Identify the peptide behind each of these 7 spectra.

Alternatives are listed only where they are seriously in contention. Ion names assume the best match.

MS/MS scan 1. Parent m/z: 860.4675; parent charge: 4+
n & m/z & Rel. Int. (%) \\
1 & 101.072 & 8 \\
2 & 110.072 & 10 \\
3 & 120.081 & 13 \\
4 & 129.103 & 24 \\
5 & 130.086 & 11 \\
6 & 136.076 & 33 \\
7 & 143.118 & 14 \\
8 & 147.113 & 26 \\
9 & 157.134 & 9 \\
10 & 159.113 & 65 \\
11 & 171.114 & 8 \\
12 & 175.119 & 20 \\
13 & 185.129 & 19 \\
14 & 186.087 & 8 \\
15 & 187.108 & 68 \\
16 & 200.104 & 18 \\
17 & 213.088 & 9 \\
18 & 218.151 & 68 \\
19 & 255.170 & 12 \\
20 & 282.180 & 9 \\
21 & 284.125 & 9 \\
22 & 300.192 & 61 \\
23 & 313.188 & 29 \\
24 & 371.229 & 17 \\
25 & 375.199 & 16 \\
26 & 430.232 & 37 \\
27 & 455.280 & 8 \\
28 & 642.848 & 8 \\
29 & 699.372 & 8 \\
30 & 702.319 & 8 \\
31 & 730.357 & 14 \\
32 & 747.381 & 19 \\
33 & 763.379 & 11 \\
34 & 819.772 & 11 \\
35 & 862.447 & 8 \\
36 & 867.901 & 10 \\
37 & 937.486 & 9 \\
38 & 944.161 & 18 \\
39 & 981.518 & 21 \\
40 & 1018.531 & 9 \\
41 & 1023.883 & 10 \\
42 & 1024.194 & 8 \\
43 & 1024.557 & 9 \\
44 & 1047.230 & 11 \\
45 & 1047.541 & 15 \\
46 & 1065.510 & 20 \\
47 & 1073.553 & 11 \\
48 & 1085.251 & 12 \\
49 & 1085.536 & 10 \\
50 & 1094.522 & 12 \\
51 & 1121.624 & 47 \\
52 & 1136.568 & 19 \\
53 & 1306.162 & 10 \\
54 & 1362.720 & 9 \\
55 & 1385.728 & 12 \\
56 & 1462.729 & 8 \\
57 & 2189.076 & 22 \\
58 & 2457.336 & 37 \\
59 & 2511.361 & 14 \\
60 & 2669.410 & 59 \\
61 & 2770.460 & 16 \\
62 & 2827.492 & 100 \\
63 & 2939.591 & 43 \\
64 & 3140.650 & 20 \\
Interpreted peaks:
| m/z | ion |
|---|---|
| 2827.492 | y25 |
| 187.108 | b2 |
| 218.151 | y2 |
| 159.113 | a2 |
| 300.192 | b3 |
| 2669.410 | y23 |
| 1121.624 | y10 |
| 430.232 | y4 |
| 2457.336 | y21 |
| 136.076 | immonium Y |
| 313.188 | internal IAQ |
| 147.113 | y1 |
| 129.103 | y1-H2O |
| 185.129 | internal IA |
| 200.104 | internal AQ |
| 371.229 | b4 |
| 2770.460 | y24 |
| 143.118 | internal LG-CO |
| 1385.728 | y12 |
| 130.086 | y1-NH3 |
| 1047.230 | y28+++ |
| 819.772 | y21+++ |
| 282.180 | b3-H2O |
| 157.134 | internal IA-CO |
| 213.088 | internal PD |
| 284.125 | internal PDA |
| 455.280 | y8++ |
| 642.848 | y11++ |
| 171.114 | internal LG |
| 101.072 | immonium Q |
Rank 1: SVIAQLGTPDMRVPIQYALTYPDRLPLPDAK - 0.90
Mods: none | Calculated monoisotopic mass: 3437.8381 Da | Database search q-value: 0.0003

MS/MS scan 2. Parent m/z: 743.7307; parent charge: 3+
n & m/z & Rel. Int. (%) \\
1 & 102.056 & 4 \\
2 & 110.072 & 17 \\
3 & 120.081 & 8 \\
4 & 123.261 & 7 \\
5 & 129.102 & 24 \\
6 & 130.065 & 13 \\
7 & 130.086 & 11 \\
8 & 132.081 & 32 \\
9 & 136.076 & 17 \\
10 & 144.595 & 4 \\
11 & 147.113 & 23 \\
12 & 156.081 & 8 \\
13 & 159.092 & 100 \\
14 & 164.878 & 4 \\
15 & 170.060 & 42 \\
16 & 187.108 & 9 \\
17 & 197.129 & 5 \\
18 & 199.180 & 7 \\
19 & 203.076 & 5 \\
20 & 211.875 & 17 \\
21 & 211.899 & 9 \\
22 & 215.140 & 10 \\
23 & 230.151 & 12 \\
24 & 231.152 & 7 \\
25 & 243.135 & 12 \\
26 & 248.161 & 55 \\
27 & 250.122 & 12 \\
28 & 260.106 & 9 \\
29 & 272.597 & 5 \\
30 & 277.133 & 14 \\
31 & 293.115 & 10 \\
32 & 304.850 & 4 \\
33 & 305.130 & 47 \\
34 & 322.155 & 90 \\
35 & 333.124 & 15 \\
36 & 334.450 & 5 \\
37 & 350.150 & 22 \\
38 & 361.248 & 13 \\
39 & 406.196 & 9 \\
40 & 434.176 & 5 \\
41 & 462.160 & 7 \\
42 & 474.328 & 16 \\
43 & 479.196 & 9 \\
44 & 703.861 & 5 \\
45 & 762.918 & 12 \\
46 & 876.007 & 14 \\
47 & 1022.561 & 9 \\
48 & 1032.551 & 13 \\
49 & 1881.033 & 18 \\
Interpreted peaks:
| m/z | ion |
|---|---|
| 159.092 | immonium W |
| 322.155 | a2 |
| 248.161 | y2 |
| 129.102 | y1-H2O |
| 147.113 | y1 |
| 350.150 | b2 |
| 136.076 | immonium Y |
| 110.072 | immonium H |
| 474.328 | y4 |
| 876.007 | y15++ |
| 361.248 | y3 |
| 762.918 | y13++ |
| 230.151 | y2-H2O |
| 243.135 | internal EL |
| 130.086 | y1-NH3 |
| 293.115 | internal YE |
| 215.140 | internal IT |
| 479.196 | b3 |
| 406.196 | internal YEL |
| 197.129 | internal IT-H2O |
| 102.056 | immonium E |
Rank 1: WYELIVEHKEELADLITK - 0.90
Mods: none | Calculated monoisotopic mass: 2228.1729 Da | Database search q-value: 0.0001

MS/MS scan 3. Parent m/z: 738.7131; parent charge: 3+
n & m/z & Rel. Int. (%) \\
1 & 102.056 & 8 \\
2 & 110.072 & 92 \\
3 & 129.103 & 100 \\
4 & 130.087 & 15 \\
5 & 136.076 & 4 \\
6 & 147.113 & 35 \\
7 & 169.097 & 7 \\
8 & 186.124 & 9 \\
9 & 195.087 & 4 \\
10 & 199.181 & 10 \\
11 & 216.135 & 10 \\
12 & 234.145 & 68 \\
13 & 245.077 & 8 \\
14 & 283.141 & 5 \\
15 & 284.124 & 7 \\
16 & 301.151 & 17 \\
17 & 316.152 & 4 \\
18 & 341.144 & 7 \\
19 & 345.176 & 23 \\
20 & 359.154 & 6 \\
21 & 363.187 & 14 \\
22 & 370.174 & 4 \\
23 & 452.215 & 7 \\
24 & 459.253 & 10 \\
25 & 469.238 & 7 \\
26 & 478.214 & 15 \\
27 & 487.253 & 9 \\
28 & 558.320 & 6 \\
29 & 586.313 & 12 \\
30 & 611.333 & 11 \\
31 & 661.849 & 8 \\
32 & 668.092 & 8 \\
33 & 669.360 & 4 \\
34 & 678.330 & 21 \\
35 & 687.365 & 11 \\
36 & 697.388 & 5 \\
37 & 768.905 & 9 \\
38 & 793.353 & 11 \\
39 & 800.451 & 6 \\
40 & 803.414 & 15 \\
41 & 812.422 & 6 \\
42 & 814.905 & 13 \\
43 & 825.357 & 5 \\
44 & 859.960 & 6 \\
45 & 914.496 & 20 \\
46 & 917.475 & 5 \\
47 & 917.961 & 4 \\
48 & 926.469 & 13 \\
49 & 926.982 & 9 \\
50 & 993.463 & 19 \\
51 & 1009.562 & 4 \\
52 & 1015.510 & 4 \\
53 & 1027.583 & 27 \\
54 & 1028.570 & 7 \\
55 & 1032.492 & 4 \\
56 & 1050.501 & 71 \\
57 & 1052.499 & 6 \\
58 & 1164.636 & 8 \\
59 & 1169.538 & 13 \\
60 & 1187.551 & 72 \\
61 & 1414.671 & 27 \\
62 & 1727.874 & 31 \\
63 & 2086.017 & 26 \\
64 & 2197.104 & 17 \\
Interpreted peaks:
| m/z | ion |
|---|---|
| 129.103 | y1-H2O |
| 110.072 | immonium H |
| 1187.551 | y11 |
| 1050.501 | y10 |
| 234.145 | y2 |
| 147.113 | y1 |
| 1727.874 | y17 |
| 1414.671 | y14 |
| 1027.583 | b11 |
| 2086.017 | y21 |
| 345.176 | y3-H2O |
| 678.330 | y6 |
| 914.496 | b10 |
| 993.463 | y9 |
| 301.151 | b3 |
| 130.087 | y1-NH3 |
| 478.214 | y4 |
| 803.414 | b17-H2O++ |
| 363.187 | y3 |
| 926.469 | b19++ |
| 1169.538 | y11-H2O |
| 814.905 | y16++ |
| 586.313 | b6 |
| 687.365 | b7 |
| 611.333 | b13++ |
| 793.353 | y7 |
| 216.135 | y2-H2O |
| 459.253 | a5 |
| 186.124 | b2 |
| 768.905 | b16++ |
| 487.253 | b5 |
| 661.849 | b14++ |
| 1164.636 | b12 |
| 102.056 | immonium E |
| 245.077 | internal DE |
| 169.097 | b2-NH3 |
| 284.124 | b3-NH3 |
| 469.238 | b5-H2O |
| 800.451 | b8 |
| 359.154 | internal GDSV |
| 558.320 | a6 |
| 812.422 | b17++ |
| 859.960 | b18-H2O++ |
| 283.141 | b3-H2O |
| 917.475 | b19-H2O++ |
| 370.174 | b4-H2O |
| 316.152 | internal TVD |
| 195.087 | internal HG |
| 1009.562 | b11-H2O |
| 1032.492 | y10-H2O |
| 669.360 | b7-H2O |
| 917.961 | b19-NH3++ |
Rank 1: KGDSVVTIGGLHGTVDSIDESK - 0.99
Mods: none | Calculated monoisotopic mass: 2213.1176 Da | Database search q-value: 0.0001

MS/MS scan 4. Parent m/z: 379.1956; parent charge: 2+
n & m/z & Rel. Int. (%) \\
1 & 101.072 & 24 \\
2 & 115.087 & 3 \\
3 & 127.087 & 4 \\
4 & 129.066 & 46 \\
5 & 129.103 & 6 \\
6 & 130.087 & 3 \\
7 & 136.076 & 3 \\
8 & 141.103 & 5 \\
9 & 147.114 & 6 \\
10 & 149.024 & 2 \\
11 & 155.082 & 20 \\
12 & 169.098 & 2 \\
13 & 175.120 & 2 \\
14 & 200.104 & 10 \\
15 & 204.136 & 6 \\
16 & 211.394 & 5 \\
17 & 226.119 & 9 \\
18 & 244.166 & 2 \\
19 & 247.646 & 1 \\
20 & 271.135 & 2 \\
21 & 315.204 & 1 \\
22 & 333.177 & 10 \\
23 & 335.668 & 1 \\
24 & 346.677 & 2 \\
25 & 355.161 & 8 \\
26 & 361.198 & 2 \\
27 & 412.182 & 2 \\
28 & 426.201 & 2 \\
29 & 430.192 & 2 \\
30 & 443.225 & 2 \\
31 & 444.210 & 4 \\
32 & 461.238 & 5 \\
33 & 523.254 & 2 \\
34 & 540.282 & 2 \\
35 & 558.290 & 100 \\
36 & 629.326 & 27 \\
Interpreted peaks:
| m/z | ion |
|---|---|
| 558.290 | y5 |
| 129.066 | b2 |
| 629.326 | y6 |
| 101.072 | a2 |
| 333.177 | y3 |
| 200.104 | b3 |
| 226.119 | internal PQ |
| 355.161 | internal PQE |
| 147.114 | y1 |
| 129.103 | y1-H2O |
| 204.136 | y2 |
| 461.238 | y4 |
| 141.103 | internal AP-CO |
| 444.210 | y4-NH3 |
| 130.087 | y1-NH3 |
| 426.201 | internal APQE |
| 169.098 | internal AP |
| 271.135 | y5-NH3++ |
| 540.282 | y5-H2O |
| 412.182 | internal PQEG |
| 443.225 | y4-H2O |
Rank 1: GAAPQEGK - 0.99
Mods: none | Calculated monoisotopic mass: 756.3766 Da | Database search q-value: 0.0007

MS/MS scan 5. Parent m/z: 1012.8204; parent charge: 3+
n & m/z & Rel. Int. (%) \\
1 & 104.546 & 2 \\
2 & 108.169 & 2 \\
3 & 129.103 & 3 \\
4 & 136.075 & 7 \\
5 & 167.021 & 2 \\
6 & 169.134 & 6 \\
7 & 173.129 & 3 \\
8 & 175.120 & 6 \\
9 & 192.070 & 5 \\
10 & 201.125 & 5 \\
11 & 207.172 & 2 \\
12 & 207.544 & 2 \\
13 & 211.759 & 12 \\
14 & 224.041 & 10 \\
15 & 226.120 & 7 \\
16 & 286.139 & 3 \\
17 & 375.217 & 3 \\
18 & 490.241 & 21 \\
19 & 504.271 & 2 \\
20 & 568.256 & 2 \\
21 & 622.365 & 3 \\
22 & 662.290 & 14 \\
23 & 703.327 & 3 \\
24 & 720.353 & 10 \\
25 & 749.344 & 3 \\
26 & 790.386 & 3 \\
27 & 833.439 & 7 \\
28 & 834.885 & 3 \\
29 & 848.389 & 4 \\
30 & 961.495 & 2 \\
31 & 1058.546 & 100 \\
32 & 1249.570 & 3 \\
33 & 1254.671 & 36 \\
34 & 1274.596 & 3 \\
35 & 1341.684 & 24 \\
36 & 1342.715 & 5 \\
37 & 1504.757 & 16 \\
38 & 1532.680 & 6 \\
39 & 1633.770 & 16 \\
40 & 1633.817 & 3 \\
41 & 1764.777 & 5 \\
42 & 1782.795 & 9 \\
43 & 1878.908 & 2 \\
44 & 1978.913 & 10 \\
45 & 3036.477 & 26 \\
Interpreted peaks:
| m/z | ion |
|---|---|
| 1058.546 | y9 |
| 1254.671 | y11 |
| 1341.684 | y12 |
| 490.241 | b4 |
| 1504.757 | y13 |
| 662.290 | b6 |
| 1978.913 | b20 |
| 720.353 | y6 |
| 1782.795 | b18 |
| 226.120 | internal PQ |
| 833.439 | y7 |
| 136.075 | immonium Y |
| 1532.680 | b16 |
| 175.120 | y1 |
| 1764.777 | b18-H2O |
| 201.125 | internal IS |
| 848.389 | b17++ |
| 375.217 | b3 |
| 703.327 | y6-NH3 |
| 173.129 | internal IS-CO |
| 790.386 | b7 |
| 504.271 | y4 |
| 961.495 | y8 |
Rank 1: RAFDGDKGPNTGGMGAYSPVPQISEETVR - 0.90
Mods: none | Calculated monoisotopic mass: 3035.4407 Da | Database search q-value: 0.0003

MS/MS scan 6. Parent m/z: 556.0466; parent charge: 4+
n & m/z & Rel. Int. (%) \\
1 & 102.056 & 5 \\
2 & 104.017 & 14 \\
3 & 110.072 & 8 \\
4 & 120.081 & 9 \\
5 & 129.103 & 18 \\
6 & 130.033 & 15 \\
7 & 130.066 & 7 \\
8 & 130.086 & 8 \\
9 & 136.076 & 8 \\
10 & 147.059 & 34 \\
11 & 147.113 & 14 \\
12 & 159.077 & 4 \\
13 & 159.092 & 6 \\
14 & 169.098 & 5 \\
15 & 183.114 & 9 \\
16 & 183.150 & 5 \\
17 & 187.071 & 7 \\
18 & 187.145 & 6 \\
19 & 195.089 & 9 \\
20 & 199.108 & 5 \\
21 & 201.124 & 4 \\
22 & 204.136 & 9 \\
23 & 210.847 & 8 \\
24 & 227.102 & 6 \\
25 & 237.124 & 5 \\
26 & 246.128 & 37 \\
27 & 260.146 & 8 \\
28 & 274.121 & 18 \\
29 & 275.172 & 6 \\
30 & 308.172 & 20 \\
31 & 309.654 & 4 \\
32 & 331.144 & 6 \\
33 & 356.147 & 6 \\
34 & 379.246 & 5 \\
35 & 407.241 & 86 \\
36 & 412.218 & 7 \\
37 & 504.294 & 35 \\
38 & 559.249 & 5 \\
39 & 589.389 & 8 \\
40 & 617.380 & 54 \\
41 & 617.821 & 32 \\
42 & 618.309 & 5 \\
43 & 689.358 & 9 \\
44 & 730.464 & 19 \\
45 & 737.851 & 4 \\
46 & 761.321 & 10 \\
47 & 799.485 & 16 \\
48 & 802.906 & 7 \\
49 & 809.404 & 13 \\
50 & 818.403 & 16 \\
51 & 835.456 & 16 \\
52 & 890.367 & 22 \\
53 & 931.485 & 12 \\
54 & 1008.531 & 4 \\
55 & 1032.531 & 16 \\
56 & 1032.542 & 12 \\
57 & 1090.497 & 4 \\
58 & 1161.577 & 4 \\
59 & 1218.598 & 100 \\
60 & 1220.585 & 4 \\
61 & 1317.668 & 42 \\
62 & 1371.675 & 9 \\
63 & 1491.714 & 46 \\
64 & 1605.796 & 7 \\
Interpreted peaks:
| m/z | ion |
|---|---|
| 1218.598 | y11 |
| 407.241 | b4 |
| 617.380 | b6 |
| 1491.714 | y13 |
| 1317.668 | y12 |
| 246.128 | internal C[+71.0371]V-CO |
| 504.294 | b5 |
| 308.172 | b3 |
| 730.464 | b7 |
| 129.103 | y1-H2O |
| 274.121 | internal C[+71.0371]V |
| 818.403 | y7 |
| 1032.531 | y9 |
| 147.113 | y1 |
| 931.485 | y8 |
| 204.136 | y2 |
| 689.358 | y6 |
| 195.089 | b2 |
| 130.086 | y1-NH3 |
| 110.072 | immonium H |
| 802.906 | y14++ |
| 187.071 | internal GE |
| 331.144 | internal C[+71.0371]VG |
| 275.172 | y3 |
| 102.056 | immonium E |
| 379.246 | a4 |
| 737.851 | y13-NH3++ |
| 1161.577 | y10 |
| 159.077 | internal GE-CO |
Rank 1: HGIVPIIC[+71.0371]VGETLEEREAGK - 0.90

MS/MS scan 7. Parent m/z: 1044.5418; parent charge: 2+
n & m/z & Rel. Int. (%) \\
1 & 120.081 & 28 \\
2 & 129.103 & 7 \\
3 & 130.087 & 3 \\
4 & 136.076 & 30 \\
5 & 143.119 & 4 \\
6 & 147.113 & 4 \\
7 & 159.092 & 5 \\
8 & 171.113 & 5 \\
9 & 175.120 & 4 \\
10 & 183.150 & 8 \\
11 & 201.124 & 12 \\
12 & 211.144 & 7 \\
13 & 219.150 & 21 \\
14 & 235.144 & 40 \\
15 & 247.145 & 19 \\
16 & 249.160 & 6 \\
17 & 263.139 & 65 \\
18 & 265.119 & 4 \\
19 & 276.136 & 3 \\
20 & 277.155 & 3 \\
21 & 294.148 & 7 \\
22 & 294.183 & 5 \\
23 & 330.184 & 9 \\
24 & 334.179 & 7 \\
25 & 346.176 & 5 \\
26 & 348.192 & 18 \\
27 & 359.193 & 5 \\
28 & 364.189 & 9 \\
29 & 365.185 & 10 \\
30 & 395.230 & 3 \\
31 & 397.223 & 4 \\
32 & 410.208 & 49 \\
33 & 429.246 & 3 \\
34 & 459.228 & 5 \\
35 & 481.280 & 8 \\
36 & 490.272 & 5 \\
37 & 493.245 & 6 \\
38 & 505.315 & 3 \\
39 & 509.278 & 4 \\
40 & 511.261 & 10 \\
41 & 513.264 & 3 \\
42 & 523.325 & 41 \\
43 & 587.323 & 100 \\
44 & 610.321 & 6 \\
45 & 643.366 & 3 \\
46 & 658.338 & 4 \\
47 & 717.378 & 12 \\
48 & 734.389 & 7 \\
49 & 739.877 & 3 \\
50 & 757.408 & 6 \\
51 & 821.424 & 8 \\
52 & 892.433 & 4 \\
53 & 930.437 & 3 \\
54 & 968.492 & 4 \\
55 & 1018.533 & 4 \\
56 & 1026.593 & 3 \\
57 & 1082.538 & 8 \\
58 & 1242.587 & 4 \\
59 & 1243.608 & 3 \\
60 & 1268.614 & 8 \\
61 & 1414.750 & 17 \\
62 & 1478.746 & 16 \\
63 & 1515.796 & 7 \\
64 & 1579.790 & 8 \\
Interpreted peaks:
| m/z | ion |
|---|---|
| 587.323 | y5 |
| 263.139 | b2 |
| 410.208 | b3 |
| 523.325 | y5-CH4SO |
| 235.144 | a2 |
| 136.076 | immonium Y |
| 120.081 | immonium F |
| 219.150 | internal VF-CO |
| 247.145 | internal VF |
| 348.192 | internal FVT |
| 1414.750 | y12-CH4SO |
| 1478.746 | y12 |
| 201.124 | internal VT |
| 330.184 | internal FVT-H2O |
| 481.280 | a4 |
| 1082.538 | y9 |
| 821.424 | y7 |
| 1268.614 | y10 |
| 1579.790 | y13 |
| 183.150 | internal PL-CO |
| 211.144 | internal PL |
| 294.148 | y2 |
| 734.389 | y6 |
| 1515.796 | y13-CH4SO |
| 129.103 | y1-H2O |
| 610.321 | b5 |
| 159.092 | immonium W |
| 490.272 | y4 |
| 294.183 | internal PPV |
| 147.113 | y1 |
| 968.492 | y8 |
| 1018.533 | y9-CH4SO |
| 397.223 | internal PLW |
| 509.278 | b4 |
| 658.338 | internal PLWNF |
| 130.087 | y1-NH3 |
| 276.136 | y2-H2O |
| 739.877 | y12++ |
Rank 1: YVFVTPLWNFSFPPVM[+15.9949]K - 0.99
Mods: oxidation on M16 | Calculated monoisotopic mass: 2087.0590 Da | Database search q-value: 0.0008

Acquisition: The material is from Bacillus subtilis subsp. subtilis str. 168. Peptides were generated by digestion with trypsin. MS instrument: Q Exactive.